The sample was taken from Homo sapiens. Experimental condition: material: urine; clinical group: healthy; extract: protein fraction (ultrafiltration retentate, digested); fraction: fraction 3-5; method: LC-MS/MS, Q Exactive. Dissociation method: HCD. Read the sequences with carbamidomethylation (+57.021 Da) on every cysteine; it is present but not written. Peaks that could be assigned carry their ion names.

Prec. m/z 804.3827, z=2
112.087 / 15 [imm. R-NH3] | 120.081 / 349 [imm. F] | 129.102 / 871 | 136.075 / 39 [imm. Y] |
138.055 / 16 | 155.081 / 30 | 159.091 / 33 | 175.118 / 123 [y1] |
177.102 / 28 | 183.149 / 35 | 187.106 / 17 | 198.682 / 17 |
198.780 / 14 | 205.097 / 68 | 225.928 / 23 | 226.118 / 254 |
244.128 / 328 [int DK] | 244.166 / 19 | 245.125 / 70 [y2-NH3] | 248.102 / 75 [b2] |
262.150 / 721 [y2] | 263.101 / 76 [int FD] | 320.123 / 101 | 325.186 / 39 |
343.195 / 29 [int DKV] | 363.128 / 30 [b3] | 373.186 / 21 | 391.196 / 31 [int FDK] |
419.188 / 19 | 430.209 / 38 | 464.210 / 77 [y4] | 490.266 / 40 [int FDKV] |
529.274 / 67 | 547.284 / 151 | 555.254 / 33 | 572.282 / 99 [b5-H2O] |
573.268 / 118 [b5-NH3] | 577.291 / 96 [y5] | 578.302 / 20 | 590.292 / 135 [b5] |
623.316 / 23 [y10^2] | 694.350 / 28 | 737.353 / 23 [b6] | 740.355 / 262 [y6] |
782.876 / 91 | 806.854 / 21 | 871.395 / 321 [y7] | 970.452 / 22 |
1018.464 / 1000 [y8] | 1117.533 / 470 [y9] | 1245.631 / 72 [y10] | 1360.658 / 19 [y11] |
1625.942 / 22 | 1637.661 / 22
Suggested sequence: [+43.0058]-GFDKVFMYLSDSR - confident
Calculated mass: 1606.7450 Da; Mass error: +3.6 ppm; Intensity explained: 69%; Species: Homo sapiens; Observed mass: 1606.751 Da